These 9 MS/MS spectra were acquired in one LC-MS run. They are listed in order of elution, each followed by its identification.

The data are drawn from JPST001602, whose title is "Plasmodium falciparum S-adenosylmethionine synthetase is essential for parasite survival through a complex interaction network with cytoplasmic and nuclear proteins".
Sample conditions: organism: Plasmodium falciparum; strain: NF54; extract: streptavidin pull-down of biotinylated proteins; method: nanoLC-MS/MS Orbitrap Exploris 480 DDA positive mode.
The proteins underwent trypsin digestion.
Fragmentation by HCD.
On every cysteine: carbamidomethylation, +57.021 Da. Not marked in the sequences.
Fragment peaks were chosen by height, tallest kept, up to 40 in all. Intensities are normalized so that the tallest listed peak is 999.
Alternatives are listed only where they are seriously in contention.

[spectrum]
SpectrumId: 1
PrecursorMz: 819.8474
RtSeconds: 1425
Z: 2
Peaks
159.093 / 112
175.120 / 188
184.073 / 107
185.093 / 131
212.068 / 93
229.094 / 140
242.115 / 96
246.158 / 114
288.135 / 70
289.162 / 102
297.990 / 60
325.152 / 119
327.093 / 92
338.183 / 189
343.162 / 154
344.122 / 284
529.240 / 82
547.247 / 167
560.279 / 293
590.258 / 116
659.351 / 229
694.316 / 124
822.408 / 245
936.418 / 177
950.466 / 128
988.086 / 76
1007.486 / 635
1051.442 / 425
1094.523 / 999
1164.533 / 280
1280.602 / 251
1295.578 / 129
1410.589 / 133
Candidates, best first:
  NNDMLDNQFEENR, probability 99%
Molecular formula: C65H99N21O27S
Error: +3.8 ppm
Order not shown by the fragments: N7-Q8
Labelled peaks: y1 (175.120), b2-NH3 (212.068), b2 (229.094), y2 (289.162), b3-NH3 (327.093), int(LDN) (343.162), b3 (344.122), y4-H2O (529.240), y4 (547.247), y5 (694.316), y7 (936.418), y8 (1051.442), y9 (1164.533), y10 (1295.578), y11 (1410.589)

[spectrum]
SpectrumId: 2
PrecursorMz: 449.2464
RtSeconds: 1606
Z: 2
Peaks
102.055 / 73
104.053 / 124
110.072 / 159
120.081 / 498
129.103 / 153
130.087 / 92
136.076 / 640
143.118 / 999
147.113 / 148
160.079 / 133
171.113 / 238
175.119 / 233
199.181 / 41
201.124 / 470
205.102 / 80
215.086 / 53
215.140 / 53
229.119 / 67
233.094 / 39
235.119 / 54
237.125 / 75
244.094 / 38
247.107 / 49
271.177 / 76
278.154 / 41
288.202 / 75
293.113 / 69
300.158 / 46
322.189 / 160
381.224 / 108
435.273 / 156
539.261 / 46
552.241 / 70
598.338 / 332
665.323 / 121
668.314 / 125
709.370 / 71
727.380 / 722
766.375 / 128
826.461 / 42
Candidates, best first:
  AVEYFIR, probability 99%
Molecular formula: C43H64N10O11
Error: +2.9 ppm
Order not shown by the fragments: A1-V2
Labelled peaks: imm E (102.055), imm F (120.081), imm Y (136.076), a2 (143.118), b2 (171.113), y1 (175.119), int(VE-CO) (201.124), int(VE) (229.119), y2-NH3 (271.177), y2 (288.202), int(EY) (293.113), b3 (300.158), y3 (435.273), y4 (598.338), y5-H2O (709.370), y5 (727.380)

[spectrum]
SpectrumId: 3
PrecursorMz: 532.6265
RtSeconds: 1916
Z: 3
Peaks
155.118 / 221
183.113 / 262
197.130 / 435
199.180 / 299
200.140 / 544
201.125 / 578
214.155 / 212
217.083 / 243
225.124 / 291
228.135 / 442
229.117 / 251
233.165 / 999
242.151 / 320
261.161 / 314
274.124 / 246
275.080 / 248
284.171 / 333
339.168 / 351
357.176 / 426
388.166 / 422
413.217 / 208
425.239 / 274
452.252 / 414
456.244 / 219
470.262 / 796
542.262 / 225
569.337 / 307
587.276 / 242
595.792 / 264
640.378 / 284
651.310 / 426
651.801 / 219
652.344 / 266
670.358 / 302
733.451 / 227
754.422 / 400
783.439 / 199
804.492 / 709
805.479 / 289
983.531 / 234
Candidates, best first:
  ICNLLDINAVSHVK, probability 90%
Molecular formula: C69H118N20O21S
Error: +4.7 ppm
Order not shown by the fragments: I1-C2, L4-I7, V10-K14
Labelled peaks: b2 (274.124), b3 (388.166), y5 (569.337), y6 (640.378), y7 (754.422)
Probably mixed in: QIDILNIQEDYIKEEHK (4+, m/z 532.78): b2 (242.151), y2 (284.171), b3 (357.176), y3 (413.217), b4 (470.262), y4 (542.262), y5 (670.358), y6 (783.439)

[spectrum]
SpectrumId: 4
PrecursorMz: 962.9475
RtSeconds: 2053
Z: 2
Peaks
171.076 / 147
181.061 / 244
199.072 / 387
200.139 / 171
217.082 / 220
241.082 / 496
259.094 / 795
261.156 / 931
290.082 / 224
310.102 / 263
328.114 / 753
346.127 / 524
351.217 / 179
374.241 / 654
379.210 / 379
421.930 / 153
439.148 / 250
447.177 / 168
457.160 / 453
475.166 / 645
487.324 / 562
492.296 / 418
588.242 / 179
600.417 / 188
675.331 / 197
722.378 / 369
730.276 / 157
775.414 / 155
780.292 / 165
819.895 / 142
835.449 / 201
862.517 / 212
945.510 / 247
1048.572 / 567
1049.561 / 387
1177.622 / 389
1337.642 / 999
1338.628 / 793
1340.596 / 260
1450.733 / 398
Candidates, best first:
  ESEEICEGEDFLLINK, probability 99%
Molecular formula: C82H129N19O32S
Error: +1.7 ppm
Order not shown by the fragments: E1-S2, G8-E9, D10-F11, N15-K16
Labelled peaks: b2-H2O (199.072), b2 (217.082), int(EE-H2O) (241.082), int(EE) (259.094), y2 (261.156), int(CE) (290.082), b3-H2O (328.114), b3 (346.127), y3 (374.241), a4 (447.177), b4-H2O (457.160), b4 (475.166), y4 (487.324), b5 (588.242), y5 (600.417), b6-H2O (730.276), y7 (862.517), y9 (1048.572), y10 (1177.622), y11 (1337.642), y12 (1450.733)

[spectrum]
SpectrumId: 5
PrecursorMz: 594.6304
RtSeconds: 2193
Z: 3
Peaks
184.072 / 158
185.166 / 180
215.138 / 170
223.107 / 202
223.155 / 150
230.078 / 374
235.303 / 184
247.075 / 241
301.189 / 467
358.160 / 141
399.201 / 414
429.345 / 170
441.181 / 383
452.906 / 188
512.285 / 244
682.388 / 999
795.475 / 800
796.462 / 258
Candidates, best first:
  NDGSSYSYILGILHDK, probability 90%
Molecular formula: C79H120N20O27
Error: +3.5 ppm
Order not shown by the fragments: N1-D2, G3-I9, G11-I12, H14-K16
Labelled peaks: b2 (230.078), y3 (399.201), y4 (512.285), y6 (682.388), y7 (795.475)

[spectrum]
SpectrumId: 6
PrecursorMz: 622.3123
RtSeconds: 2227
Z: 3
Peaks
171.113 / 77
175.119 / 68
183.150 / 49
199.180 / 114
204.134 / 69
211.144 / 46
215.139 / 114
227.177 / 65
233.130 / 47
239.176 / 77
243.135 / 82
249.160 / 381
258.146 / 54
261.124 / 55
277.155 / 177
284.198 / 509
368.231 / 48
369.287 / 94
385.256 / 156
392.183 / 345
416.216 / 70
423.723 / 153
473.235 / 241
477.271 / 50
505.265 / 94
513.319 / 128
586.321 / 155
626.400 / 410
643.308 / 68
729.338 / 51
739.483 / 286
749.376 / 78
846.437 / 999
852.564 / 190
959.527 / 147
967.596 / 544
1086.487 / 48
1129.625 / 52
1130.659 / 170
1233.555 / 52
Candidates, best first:
  IEYIIFDEIHCIGDK, probability 90%
Molecular formula: C85H129N19O26S
Error: +4.0 ppm
Order not shown by the fragments: I1-E2, Y3-I5, D7-I9, H10-K15
Labelled peaks: a2 (215.139), b2 (243.135), y6 (729.338), y9 (1086.487), y10 (1233.555)
Probably mixed in: IYDLILQPIR (2+, m/z 622.38): y1 (175.119), b2 (277.155), y3 (385.256), b3 (392.183), b4 (505.265), y5 (626.400), y6 (739.483), y7 (852.564), y8 (967.596), y9 (1130.659)

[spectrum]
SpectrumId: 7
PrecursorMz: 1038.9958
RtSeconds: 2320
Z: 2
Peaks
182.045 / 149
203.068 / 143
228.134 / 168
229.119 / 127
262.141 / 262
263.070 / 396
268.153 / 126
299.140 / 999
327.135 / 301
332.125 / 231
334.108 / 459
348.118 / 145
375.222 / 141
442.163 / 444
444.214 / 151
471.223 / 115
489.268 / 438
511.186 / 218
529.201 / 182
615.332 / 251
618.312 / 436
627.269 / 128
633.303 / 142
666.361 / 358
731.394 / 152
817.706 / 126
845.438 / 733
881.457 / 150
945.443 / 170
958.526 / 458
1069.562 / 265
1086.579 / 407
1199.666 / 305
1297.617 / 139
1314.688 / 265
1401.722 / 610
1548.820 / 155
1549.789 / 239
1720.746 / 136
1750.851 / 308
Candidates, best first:
  YYDSFSDLQINIENLDK, probability 99%
Molecular formula: C93H137N21O33
Error: +4.0 ppm
Order not shown by the fragments: D16-K17
Labelled peaks: int(DS) (203.068), int(IN) (228.134), int(DL) (229.119), y2 (262.141), a2 (299.140), b2 (327.135), y3 (375.222), b3 (442.163), int(NIEN) (471.223), y4 (489.268), b4-H2O (511.186), b4 (529.201), y5 (618.312), y6 (731.394), y7 (845.438), y8 (958.526), y9-NH3 (1069.562), y9 (1086.579), y10 (1199.666), y11 (1314.688), y12 (1401.722), y15 (1750.851)

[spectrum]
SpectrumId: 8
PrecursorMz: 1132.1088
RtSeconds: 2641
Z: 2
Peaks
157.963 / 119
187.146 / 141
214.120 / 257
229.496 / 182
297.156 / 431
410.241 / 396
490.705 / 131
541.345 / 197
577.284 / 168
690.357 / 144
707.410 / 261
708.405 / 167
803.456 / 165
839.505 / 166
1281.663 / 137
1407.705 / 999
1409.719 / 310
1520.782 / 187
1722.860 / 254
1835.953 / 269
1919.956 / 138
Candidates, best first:
  NVTILTTLPTENYLLDLSDK, probability 90%
Molecular formula: C101H167N23O35
Error: +1.6 ppm
Order not shown by the fragments: N1-V2, T3-I4, P9-Y13, D16-K20
Labelled peaks: b2 (214.120), b3-H2O (297.156), b4-H2O (410.241), y5 (577.284), y6 (690.357), y7 (803.456), y12 (1407.705), y13 (1520.782), y15 (1722.860), y16 (1835.953)

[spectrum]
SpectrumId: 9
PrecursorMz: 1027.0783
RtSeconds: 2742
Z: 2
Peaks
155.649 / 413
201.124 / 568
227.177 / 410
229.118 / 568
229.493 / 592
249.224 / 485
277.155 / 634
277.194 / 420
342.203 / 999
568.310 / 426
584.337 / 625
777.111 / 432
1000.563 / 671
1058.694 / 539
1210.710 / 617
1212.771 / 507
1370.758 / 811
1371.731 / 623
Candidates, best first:
  DILLEVCPISNVLLNNVK, probability 90%
Molecular formula: C91H157N23O28S
Error: +6.4 ppm
Order not shown by the fragments: D1-I2, L4-E5, P8-I9, S10-K18
Labelled peaks: a2 (201.124), int(IL) (227.177), b2 (229.118), b3 (342.203), b5 (584.337), y9 (1000.563), y11 (1210.710), y12 (1370.758)